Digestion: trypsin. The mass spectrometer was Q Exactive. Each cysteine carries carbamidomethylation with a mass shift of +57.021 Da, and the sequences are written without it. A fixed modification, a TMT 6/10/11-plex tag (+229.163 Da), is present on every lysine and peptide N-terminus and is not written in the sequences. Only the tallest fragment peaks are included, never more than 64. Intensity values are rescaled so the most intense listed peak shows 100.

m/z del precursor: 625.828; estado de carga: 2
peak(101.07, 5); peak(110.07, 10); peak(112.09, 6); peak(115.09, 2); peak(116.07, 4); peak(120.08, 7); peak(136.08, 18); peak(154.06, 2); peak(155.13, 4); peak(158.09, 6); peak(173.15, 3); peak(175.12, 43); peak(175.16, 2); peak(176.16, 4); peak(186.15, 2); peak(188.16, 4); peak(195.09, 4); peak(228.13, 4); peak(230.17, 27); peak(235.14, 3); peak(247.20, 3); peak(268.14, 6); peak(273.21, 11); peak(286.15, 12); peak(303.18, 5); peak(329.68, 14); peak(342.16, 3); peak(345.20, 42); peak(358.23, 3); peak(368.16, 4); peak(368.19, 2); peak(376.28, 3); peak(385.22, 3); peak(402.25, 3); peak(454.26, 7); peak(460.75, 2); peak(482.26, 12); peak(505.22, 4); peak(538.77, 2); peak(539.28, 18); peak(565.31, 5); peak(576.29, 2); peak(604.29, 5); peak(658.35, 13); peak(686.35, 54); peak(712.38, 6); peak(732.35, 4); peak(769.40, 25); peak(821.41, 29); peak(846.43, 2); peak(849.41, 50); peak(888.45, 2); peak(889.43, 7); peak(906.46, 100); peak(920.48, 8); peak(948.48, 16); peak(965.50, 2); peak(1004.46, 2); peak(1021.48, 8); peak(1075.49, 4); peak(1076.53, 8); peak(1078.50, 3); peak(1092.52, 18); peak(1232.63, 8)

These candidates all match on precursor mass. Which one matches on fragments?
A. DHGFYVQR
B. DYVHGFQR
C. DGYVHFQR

Choose A, DHGFYVQR. b and y ions matched in the spectrum: 15 for A, 7 for B and 7 for C.

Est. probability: 99%
Labelled peaks: y1 +R at 175.12 | y2 +Q at 303.18 | y3 +V at 402.25 | y4 +Y at 565.31 | y5 +F at 712.38 | y6 +G at 769.40 | y7 +H at 906.46 | b1 +D at 345.20 | b2 +H at 482.26 | b3 +G at 539.28 | b4 +F at 686.35 | b5 +Y at 849.41 | b6 +V at 948.48 | b7 +Q at 1076.53 | b7^2+ at 538.77 | y1-NH3 at 158.09 | y2-NH3 at 286.15 | y3-NH3 at 385.22 | y7-NH3 at 889.43 | a2 at 454.26 | a4 at 658.35 | a5 at 821.41 | a6 at 920.48 | int. HG at 195.09 | int. VQ at 228.13 | int. HGF at 342.16 | int. GFY at 368.16 | int. HGFY at 505.22 | Q immonium at 101.07 | H immonium at 110.07 | R-NH3 immonium at 112.09 | F immonium at 120.08 | Y immonium at 136.08 | whole tag at 230.17